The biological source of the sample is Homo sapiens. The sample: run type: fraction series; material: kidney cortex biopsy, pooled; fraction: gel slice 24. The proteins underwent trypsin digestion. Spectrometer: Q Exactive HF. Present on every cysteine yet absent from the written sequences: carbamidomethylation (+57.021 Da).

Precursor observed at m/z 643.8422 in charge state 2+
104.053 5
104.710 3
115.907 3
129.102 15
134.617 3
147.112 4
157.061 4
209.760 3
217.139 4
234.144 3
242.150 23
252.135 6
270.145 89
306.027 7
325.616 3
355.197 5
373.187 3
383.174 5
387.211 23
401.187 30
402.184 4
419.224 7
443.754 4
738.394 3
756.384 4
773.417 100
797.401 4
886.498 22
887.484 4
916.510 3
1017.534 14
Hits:
1) [+42.0106]-GGIMLPEKSQGK, probability 85%
Mods: acetylation on the N-terminus
Formula: C55H95N15O18S
Calculated monoisotopic mass: 1285.6700 Da
Matched intensity: 89%
Cleavages seen: 6 of 11
Neutral mass: 1285.670 Da
Stretches of unproven order: G1-G2, P6-K8, S9-G11
Fragment annotation:
104.053  imm M
129.102  y1-H2O
147.112  y1
157.061  b2
242.150  a3
252.135  b3-H2O
270.145  b3
355.197  internal PEK
373.187  a4
383.174  b4-H2O
387.211  y7++
401.187  b4
419.224  y4
443.754  y8++
756.384  y7-NH3
773.417  y7
886.498  y8
1017.534  y9